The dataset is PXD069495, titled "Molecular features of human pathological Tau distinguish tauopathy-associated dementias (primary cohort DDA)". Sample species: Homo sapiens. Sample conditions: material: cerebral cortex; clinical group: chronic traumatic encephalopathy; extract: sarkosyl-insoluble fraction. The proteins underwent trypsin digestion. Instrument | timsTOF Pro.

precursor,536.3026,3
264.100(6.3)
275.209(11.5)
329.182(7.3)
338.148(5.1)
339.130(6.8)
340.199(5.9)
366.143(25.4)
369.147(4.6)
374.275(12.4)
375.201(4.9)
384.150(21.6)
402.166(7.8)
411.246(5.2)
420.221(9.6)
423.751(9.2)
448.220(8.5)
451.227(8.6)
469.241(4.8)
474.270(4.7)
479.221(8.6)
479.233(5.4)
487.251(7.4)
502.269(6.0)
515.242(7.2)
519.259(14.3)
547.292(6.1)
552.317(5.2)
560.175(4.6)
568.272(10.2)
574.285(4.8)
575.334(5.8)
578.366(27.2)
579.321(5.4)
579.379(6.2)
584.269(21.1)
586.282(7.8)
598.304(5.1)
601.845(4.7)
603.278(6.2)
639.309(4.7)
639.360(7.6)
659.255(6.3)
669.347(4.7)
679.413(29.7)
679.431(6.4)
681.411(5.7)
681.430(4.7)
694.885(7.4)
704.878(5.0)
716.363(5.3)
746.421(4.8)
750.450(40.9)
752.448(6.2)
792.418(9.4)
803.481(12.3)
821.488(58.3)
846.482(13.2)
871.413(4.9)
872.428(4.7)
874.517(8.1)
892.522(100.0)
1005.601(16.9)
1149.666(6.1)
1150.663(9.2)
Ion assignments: y(2) +KK = 275.209; y(3) +V = 374.275; y(5) +GF = 578.366; y(6) +T = 679.413; y(7) +A = 750.450; y(8) +A = 821.488; y(8)²⁺ = 411.246; y(9) +A = 892.522; y(10) +I = 1005.601; y(12) +GS = 1149.666; y(12)²⁺ = 575.334; y(14)²⁺ +GA = 639.360; b(6) = 515.242; y(8)-H2O = 803.481; y(9)-H2O = 874.517; y(13)-H2O²⁺ = 601.845; y(15)-H2O²⁺ = 694.885; b(7)-H2O = 584.269; a(6) = 487.251; int AGSI = 329.182
Possible identities:
- TVEGAGSIAAATGFVKK - 99%
PTMs: none
Elemental formula: C71H119N19O23
Precursor mass error: +8.3 ppm
Matched intensity: 55%
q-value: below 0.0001
Protein: Alpha-synuclein (SNCA, P37840)